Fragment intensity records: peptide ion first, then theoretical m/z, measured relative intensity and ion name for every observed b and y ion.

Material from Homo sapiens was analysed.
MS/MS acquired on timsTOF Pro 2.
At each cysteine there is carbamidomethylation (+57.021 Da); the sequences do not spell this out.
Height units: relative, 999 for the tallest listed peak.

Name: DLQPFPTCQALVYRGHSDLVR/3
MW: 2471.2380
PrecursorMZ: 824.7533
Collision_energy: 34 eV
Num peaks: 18
229.118 363 b2
357.177 646 b3
387.271 242 y3
454.230 484 b4
502.298 373 y4
551.791 242 y9²⁺
601.298 535 b5
601.325 323 y10²⁺
657.867 131 y11²⁺
693.386 636 y12²⁺
757.415 666 y13²⁺
837.431 323 y14²⁺
887.954 494 y15²⁺
936.481 242 y16²⁺
985.981 626 b17²⁺
1010.015 444 y17²⁺
1058.542 999 y18²⁺
1122.571 111 y19²⁺

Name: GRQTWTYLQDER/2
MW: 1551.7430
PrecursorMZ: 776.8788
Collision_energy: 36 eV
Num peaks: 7
660.331 163 y5
730.363 293 b6
823.394 662 y6
1006.510 119 b8
1134.569 250 b9
1249.596 999 b10
1378.639 521 b11

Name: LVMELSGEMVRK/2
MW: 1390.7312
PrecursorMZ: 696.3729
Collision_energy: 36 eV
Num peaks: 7
344.200 543 b3
473.243 739 b4
719.387 803 y6
806.419 608 y7
919.503 890 y8
1048.546 999 y9
1179.586 478 y10

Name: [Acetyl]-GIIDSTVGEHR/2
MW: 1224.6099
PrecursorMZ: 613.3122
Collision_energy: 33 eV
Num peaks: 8
312.178 558 y2
498.242 883 y4
597.310 627 y5
698.358 534 y6
785.390 976 y7
785.404 256 b8
900.417 999 y8
1013.501 232 y9

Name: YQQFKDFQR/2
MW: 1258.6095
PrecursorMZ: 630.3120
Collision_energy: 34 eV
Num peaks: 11
292.129 469 b2
303.178 166 y2
420.188 326 b3
450.246 999 y3
565.273 491 y4
567.256 177 b4
693.368 298 y5
810.378 248 b6
840.436 281 y6
968.495 546 y7
1096.553 55 y8

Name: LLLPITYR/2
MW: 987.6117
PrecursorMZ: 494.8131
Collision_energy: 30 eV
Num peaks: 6
227.175 280 b2
439.230 341 y3
552.314 121 y4
649.367 999 y5
762.451 210 y6
875.535 61 y7

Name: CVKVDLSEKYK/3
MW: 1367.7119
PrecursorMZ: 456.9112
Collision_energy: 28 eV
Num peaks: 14
284.160 441 y4²⁺
301.652 571 b5²⁺
310.176 999 y2
438.271 636 y3
441.732 675 y7²⁺
487.270 350 b4
567.314 765 y4
602.297 337 b5
654.346 545 y5
715.381 143 b6
767.430 467 y6
802.413 272 b7
882.457 960 y7
981.525 182 y8

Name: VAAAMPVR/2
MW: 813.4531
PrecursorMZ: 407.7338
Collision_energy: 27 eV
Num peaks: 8
242.150 99 b3
274.187 81 y2
313.187 180 b4
371.240 408 y3
502.281 316 y4
573.318 470 y5
644.355 999 y6
715.392 294 y7

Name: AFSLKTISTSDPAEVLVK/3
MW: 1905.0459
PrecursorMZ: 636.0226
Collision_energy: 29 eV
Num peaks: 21
246.181 789 y2
359.265 381 y3
378.237 999 y7²⁺
419.229 145 b4
435.750 145 y8²⁺
458.334 697 y4
479.266 749 y9²⁺
547.324 670 b5
587.376 171 y5
624.827 434 b12²⁺
648.372 736 b6
658.413 710 y6
744.419 342 y14²⁺
755.466 158 y7
761.456 263 b7
844.477 329 y16²⁺
848.488 592 b8
870.493 670 y8
957.525 131 y9
1058.573 513 y10
1258.689 276 y12

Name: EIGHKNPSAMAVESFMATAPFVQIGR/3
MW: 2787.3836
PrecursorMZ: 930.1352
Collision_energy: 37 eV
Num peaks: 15
345.224 803 y3
473.283 589 y4
618.314 303 b12²⁺
669.355 731 y12²⁺
816.473 660 y7
865.405 803 b16²⁺
900.924 375 b17²⁺
951.448 999 b18²⁺
986.966 178 b19²⁺
988.557 767 y9
1059.595 803 y10
1065.515 606 b10
1136.552 196 b11
1190.635 214 y11
1279.133 500 b24²⁺

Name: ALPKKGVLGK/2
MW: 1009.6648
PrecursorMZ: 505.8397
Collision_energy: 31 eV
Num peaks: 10
317.218 961 y3
410.276 687 b4
416.287 575 y4
473.308 899 y5
538.371 287 b5
601.403 999 y6
694.461 599 b7
729.498 275 y7
826.551 587 y8
939.635 125 y9

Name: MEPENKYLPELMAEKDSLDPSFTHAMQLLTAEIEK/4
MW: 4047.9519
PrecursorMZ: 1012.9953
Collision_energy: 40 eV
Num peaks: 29
261.090 92 b2
518.282 183 y4
588.321 241 y10²⁺
589.319 283 y5
601.229 100 b5
672.829 183 b11²⁺
690.367 225 y6
742.893 233 y13²⁺
803.451 83 y7
892.387 350 b7
908.469 999 y16²⁺
916.535 83 y8
959.950 366 b16²⁺
1005.471 183 b8
1022.525 208 y18²⁺
1044.594 358 y9
1060.008 516 b18²⁺
1066.041 383 y19²⁺
1117.521 508 b19²⁺
1123.554 366 y20²⁺
1175.634 308 y10
1231.566 599 b10
1246.671 275 y11
1287.641 266 y23²⁺
1333.622 191 b23²⁺
1353.162 183 y24²⁺
1437.670 191 b25²⁺
1579.293 341 y28²⁺
1675.771 275 b14